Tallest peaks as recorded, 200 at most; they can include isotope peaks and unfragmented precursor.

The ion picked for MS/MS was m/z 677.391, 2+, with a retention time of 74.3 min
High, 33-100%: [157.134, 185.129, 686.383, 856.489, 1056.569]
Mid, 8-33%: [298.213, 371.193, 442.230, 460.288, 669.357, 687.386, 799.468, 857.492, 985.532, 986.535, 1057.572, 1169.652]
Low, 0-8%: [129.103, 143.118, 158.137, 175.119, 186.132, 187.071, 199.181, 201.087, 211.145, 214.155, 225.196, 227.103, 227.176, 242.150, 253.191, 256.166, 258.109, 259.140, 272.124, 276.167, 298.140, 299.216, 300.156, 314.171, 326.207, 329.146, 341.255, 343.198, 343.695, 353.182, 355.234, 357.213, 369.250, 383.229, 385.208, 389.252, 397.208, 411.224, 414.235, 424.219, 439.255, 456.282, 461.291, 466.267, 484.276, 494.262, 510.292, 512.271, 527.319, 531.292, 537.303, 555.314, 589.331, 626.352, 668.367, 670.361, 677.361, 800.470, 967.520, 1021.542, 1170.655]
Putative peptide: AIIAEGIPEALTR (very strong, 99%)
Molecular formula: C60H104N16O19; Calculated monoisotopic mass: 1352.7664 Da; Explained intensity: 87%; Backbone bonds with an ion: 11 of 12; Species: Homo sapiens
Interpreted peaks: a2 at 157.134 | a2 iso1 at 158.137 | y1 at 175.119 | b2 at 185.129 | b2 iso1 at 186.132 | internal-EG at 187.071 | internal-II-CO at 199.181 | internal-AE at 201.087 | internal-IP at 211.145 | internal-PE at 227.103 | internal-II at 227.176 | internal-AEG at 258.109 | y2-NH3 at 259.140 | y2 at 276.167 | internal-PEA at 298.140 | b3 at 298.213 | b3 iso1 at 299.216 | internal-EGI at 300.156 | internal-IAE at 314.171 | a4 at 341.255 | y6 2+ at 343.695 | b4 at 369.250 | internal-IAEG at 371.193 | y3 at 389.252 | internal-EGIP at 397.208 | internal-IPEA at 411.224 | y4 at 460.288 | y4 iso1 at 461.291 | internal-PEALT at 512.271 | a6 at 527.319 | b6-H2O at 537.303 | b6 at 555.314 | y5 at 589.331 | y6-H2O at 668.367 | y6-NH3 at 669.357 | y6-NH3 iso1 at 670.361 | y6 at 686.383 | y6 iso1 at 687.386 | y7 at 799.468 | y7 iso1 at 800.470 | y8 at 856.489 | y8 iso1 at 857.492 | y9-H2O at 967.520 | y9 at 985.532 | y9 iso1 at 986.535 | y10 at 1056.569 | y10 iso1 at 1057.572 | y11 at 1169.652 | y11 iso1 at 1170.655

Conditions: Sample: Homo sapiens. Sample details: clinical group: histologically normal; time: fetal; material: placenta; extract: basic reversed-phase peptide fractionation; method: basic reversed-phase fractionation, LTQ Orbitrap Elite; fraction: 21. Precursor fragmentation: HCD.